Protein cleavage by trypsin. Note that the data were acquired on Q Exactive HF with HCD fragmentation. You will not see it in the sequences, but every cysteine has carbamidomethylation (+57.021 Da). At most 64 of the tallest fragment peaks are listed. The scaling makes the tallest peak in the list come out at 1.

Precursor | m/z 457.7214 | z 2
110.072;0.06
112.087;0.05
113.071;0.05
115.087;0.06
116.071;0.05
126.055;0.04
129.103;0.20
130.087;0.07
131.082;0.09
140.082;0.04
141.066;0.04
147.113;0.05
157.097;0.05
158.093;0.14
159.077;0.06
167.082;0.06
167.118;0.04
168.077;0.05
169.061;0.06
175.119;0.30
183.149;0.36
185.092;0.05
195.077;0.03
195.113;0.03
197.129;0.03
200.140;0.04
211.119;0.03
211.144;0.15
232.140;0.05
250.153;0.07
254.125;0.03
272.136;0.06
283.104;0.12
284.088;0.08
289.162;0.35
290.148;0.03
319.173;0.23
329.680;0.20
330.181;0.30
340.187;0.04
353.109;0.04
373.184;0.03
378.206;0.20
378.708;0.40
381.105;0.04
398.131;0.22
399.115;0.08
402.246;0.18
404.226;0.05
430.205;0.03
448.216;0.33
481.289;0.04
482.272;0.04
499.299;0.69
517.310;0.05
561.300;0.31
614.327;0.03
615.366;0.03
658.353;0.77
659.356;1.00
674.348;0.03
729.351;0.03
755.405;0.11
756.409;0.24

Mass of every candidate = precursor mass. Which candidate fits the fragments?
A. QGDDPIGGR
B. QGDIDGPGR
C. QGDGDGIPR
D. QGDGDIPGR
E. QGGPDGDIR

Choice A (QGDDPIGGR).

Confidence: 99%
Peaks accounted for: 112.087 [immonium R-NH3], 158.093 [a2], 168.077 [b2-H2O], 169.061 [b2-NH3], 175.119 [y1], 232.140 [y2], 250.153 [y5^2], 272.136 [y3-NH3], 283.104 [b3-H2O], 284.088 [b3-NH3], 289.162 [y3], 398.131 [b4-H2O], 399.115 [b4-NH3], 402.246 [y4], 482.272 [y5-NH3], 499.299 [y5], 614.327 [y6], 729.351 [y7]